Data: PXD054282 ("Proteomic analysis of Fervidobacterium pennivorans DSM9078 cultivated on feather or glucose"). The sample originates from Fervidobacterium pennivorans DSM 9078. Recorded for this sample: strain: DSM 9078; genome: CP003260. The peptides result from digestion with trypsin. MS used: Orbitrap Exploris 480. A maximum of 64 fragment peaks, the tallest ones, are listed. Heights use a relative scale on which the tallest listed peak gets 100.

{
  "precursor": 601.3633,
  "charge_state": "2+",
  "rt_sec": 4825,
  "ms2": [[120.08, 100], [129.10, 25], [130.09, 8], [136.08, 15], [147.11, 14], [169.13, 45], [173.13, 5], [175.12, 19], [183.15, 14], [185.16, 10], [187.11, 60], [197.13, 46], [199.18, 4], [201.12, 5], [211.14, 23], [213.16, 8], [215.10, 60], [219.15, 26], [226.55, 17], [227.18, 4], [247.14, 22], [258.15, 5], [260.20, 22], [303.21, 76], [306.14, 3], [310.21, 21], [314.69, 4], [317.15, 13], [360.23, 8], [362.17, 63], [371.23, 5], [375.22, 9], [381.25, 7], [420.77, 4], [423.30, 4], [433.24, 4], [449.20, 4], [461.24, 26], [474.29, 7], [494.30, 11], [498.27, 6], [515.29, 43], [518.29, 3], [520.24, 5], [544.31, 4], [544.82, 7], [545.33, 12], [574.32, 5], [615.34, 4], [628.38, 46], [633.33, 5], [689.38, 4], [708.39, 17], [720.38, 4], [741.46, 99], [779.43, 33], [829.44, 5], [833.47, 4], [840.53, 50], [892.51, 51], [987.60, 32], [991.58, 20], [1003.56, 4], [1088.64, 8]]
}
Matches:
* IPVIAYAVDLK (confidence 99%)
PTMs: none
Theoretical neutral mass: 1200.7118 Da
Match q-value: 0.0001
Organism: Fervidobacterium pennivorans
Measured neutral mass: 1200.712 Da
Order not shown by the fragments: none
Fragment annotation:
y1-H2O	129.10
y1-NH3	130.09
imm. Y	136.08
y1	147.11
a2	183.15
b2	211.14
y2	260.20
int. AYA	306.14
b3	310.21
y3	375.22
int. PVIA	381.25
b4	423.30
int. YAVD	449.20
y4	474.29
int. PVIAY	544.31
y10²⁺	544.82
y5	545.33
int. PVIAYA	615.34
y6	708.39
y7	779.43
y8	892.51
y9	991.58
y10	1088.64